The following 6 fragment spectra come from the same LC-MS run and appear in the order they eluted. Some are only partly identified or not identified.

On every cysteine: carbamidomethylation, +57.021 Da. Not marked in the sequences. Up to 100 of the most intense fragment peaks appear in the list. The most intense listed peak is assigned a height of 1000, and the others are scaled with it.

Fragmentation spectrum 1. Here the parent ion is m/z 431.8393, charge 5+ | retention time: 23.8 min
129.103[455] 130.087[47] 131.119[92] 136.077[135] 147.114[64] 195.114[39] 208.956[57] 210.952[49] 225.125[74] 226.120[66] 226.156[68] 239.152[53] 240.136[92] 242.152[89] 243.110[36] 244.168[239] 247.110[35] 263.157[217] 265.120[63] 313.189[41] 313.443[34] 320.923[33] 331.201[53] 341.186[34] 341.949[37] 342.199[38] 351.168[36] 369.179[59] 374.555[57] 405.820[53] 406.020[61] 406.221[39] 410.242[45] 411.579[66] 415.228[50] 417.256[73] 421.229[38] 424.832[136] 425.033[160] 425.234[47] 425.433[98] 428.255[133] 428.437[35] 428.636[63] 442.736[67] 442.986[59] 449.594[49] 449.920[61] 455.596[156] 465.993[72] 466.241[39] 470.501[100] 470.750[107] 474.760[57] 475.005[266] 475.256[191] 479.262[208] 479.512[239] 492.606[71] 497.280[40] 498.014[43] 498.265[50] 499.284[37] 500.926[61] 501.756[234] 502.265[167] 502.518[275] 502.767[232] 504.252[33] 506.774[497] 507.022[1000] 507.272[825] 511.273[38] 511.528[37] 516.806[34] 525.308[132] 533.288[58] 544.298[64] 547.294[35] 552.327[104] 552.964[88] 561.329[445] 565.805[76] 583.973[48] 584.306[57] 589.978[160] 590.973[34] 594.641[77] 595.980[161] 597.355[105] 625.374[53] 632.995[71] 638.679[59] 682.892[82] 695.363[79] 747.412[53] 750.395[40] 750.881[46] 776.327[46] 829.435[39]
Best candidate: IQKEYEDKAGRPSKPPSPK (99%)
Peaks accounted for:
129.103 y(1)-H2O
130.087 y(1)-NH3
136.077 immonium Y
147.114 y(1)
225.125 b(2)-NH3
226.156 y(2)-H2O
242.152 b(2)
244.168 y(2)
263.157 y(5)²⁺
313.189 y(3)-H2O
331.201 y(3)
374.555 y(11)³⁺
410.242 y(4)-H2O
417.256 y(12)³⁺
428.255 y(4)
428.437 precursor-NH3⁵⁺
428.636 precursor-NH3⁵⁺ 13C
455.596 y(13)³⁺
516.806 y(10)-H2O²⁺
525.308 y(5)
544.298 b(14)³⁺
552.327 y(11)-H2O²⁺
552.964 y(15)³⁺
561.329 y(11)²⁺
595.980 y(16)³⁺
625.374 y(12)²⁺
638.679 y(17)³⁺
682.892 y(13)²⁺
747.412 y(14)²⁺

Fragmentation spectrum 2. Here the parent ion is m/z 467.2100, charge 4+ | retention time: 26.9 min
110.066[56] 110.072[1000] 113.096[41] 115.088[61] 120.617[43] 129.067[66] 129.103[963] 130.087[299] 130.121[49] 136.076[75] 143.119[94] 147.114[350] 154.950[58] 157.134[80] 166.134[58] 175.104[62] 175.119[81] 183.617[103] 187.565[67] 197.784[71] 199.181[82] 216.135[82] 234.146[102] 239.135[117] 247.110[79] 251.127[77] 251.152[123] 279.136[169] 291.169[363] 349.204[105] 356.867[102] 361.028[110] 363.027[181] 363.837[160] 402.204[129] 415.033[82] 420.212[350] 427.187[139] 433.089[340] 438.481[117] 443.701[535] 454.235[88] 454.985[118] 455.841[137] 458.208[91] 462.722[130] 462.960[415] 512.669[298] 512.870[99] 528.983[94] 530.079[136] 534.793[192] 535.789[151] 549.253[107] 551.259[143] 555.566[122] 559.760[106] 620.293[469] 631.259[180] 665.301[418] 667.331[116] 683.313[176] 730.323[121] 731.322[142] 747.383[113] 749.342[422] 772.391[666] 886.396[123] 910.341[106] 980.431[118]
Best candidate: (ac)-GLHQQDCVHEAEEGSK (99%)
Peaks accounted for:
110.072 immonium H
129.103 y(1)-H2O
130.087 y(1)-NH3
147.114 y(1)
216.135 y(2)-H2O
234.146 y(2)
291.169 y(3)
402.204 y(4)-H2O
420.212 y(4)
443.701 y(8)²⁺
549.253 y(5)
620.293 y(6)
731.322 y(7)-H2O
749.342 y(7)
886.396 y(8)
980.431 b(8)

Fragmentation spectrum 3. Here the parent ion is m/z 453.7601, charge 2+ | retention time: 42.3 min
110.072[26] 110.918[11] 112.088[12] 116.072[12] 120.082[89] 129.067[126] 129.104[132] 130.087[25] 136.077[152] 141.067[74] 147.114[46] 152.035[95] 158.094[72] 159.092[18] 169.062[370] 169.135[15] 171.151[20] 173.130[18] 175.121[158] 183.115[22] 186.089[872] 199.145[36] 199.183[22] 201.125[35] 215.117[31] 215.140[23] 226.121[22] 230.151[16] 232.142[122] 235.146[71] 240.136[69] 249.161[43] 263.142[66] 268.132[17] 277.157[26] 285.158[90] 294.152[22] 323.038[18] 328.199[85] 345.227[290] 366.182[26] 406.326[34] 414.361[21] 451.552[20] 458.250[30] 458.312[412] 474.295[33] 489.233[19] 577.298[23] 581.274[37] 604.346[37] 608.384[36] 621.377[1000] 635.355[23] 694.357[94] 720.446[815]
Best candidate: GQVYILGR isolated at M+1 (90%)
Peaks accounted for:
112.088 immonium R-NH3
136.077 immonium Y
158.094 a(2)
169.062 b(2)-NH3
175.121 y(1)
186.089 b(2)
215.117 y(2)-NH3
232.142 y(2)
235.146 int. VY-CO
249.161 int. YI-CO
263.142 int. VY
268.132 b(3)-NH3
277.157 int. YI
285.158 b(3)
328.199 y(3)-NH3
345.227 y(3)
458.312 y(4)
604.346 y(5)-NH3
621.377 y(5)
720.446 y(6)

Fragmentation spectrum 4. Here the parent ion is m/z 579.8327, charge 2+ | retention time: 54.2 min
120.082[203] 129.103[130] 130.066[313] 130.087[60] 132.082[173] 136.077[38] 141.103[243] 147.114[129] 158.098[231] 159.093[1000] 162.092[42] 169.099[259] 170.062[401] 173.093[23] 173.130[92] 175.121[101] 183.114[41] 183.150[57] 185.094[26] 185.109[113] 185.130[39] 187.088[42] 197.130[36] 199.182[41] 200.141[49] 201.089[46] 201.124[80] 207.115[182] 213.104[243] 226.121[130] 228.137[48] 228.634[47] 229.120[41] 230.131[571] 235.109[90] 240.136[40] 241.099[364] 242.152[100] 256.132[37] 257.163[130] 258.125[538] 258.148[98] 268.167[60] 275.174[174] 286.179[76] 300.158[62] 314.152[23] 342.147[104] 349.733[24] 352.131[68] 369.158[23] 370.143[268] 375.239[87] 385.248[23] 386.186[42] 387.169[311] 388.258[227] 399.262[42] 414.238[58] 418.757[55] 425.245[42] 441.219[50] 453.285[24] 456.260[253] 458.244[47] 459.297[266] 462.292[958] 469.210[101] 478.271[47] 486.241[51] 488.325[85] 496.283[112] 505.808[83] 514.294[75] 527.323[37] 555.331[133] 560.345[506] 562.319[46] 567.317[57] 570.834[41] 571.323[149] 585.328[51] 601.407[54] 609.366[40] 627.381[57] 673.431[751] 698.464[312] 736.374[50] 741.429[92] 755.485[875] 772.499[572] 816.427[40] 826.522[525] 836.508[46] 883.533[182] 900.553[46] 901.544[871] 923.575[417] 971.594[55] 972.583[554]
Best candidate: WAQ(deam)VLTALQK (99%)
Peaks accounted for:
129.103 y(1)-H2O
130.087 y(1)-NH3
147.114 y(1)
159.093 immonium W
173.093 int. TA
185.130 int. AL
201.089 int. AQ(deam)
201.124 int. Q(deam)V-CO
229.120 int. Q(deam)V
230.131 a(2)
242.152 int. LQ
257.163 y(2)-H2O
258.125 b(2)
258.148 y(2)-NH3
268.167 int. LTA-H2O
275.174 y(2)
286.179 int. LTA
300.158 int. AQ(deam)V
369.158 b(3)-H2O
370.143 b(3)-NH3
385.248 int. VLTA
387.169 b(3)
388.258 y(3)
399.262 int. LTAL
414.238 int. TALQ
458.244 a(4)
459.297 y(4)
469.210 b(4)-NH3
486.241 b(4)
560.345 y(5)
570.834 precursor-H2O²⁺
571.323 precursor-NH3²⁺
673.431 y(6)
772.499 y(7)
883.533 y(8)-H2O
901.544 y(8)
972.583 y(9)

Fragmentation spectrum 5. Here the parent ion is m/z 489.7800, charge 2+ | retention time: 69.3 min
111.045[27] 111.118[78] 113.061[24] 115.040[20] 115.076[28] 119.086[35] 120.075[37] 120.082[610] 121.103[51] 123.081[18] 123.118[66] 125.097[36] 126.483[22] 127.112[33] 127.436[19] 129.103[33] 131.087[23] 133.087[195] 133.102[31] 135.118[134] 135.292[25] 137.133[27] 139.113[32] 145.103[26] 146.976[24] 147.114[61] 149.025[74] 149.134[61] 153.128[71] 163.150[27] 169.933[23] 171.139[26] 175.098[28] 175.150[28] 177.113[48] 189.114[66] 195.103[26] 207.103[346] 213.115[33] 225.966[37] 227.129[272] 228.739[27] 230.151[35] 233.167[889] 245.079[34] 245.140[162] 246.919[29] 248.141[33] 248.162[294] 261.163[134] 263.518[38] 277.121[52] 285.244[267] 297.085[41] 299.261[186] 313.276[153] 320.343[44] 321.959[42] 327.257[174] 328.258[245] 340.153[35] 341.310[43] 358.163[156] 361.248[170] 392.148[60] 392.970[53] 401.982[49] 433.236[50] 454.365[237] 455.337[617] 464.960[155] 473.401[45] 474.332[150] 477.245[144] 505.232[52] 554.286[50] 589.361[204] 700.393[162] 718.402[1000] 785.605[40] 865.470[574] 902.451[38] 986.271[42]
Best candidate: LFEDILTK (90%)
Peaks accounted for:
120.082 immonium F
129.103 y(1)-H2O
147.114 y(1)
230.151 y(2)-H2O
233.167 a(2)
245.079 int. ED
248.162 y(2)
261.163 b(2)
277.121 int. FE
340.153 int. EDI-H2O
358.163 int. EDI
361.248 y(3)
392.148 int. FED
433.236 y(7)²⁺
474.332 y(4)
505.232 b(4)
589.361 y(5)
700.393 y(6)-H2O
718.402 y(6)
865.470 y(7)

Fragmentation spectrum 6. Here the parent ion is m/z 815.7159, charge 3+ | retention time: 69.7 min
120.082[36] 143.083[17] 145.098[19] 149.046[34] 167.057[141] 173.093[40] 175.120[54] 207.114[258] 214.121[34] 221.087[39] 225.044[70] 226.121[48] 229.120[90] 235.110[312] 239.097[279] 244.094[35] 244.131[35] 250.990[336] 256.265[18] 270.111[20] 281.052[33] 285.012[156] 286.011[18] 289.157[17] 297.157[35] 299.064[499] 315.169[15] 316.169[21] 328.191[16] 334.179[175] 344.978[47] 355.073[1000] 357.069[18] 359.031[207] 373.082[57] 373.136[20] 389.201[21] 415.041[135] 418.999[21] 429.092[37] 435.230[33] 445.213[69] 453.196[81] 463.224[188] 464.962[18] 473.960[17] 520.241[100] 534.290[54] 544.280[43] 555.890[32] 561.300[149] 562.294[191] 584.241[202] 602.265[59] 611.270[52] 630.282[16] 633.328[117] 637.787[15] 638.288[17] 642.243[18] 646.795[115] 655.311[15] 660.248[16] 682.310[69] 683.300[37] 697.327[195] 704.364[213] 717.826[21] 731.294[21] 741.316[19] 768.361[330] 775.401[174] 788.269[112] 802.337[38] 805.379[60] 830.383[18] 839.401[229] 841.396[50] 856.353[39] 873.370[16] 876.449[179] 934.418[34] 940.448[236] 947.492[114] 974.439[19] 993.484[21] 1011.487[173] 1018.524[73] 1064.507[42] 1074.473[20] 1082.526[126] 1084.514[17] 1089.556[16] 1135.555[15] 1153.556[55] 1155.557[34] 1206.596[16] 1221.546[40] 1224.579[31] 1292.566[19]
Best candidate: SFVEVNEEGTEAAAATAAIMMM(ox)R (50%); alternatively SFVEVNEEGTEAAAATAAIMM(ox)MR (45%)
Positional isomers that this scan does not fully resolve.
Peaks accounted for for the leading candidate:
120.082 immonium F
175.120 y(1)
207.114 a(2)
214.121 int. AAA
226.121 int. AAT-H2O
235.110 b(2)
244.131 int. AAT
315.169 int. AAAT
316.169 b(3)-H2O
328.191 int. VEV
334.179 b(3)
373.136 int. NEE
389.201 y(3)-CH4SO
435.230 a(4)
445.213 b(4)-H2O
453.196 y(3)
463.224 b(4)
520.241 y(4)-CH4SO
544.280 b(5)-H2O
562.294 b(5)
584.241 y(4)
633.328 y(5)-CH4SO
697.327 y(5)
704.364 y(6)-CH4SO
768.361 y(6)
775.401 y(7)-CH4SO
805.379 b(7)
839.401 y(7)
876.449 y(8)-CH4SO
934.418 b(8)
940.448 y(8)
947.492 y(9)-CH4SO
993.484 y(9)-H2O
1011.487 y(9)
1018.524 y(10)-CH4SO
1064.507 y(10)-H2O
1074.473 b(10)-H2O
1082.526 y(10)
1089.556 y(11)-CH4SO
1135.555 y(11)-H2O
1153.556 y(11)
1206.596 y(12)-H2O
1221.546 b(11)
1292.566 b(12)

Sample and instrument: In terms of species, the sample is from Homo sapiens. Peptides were generated by digestion with trypsin. MS2 fragmentation method: HCD.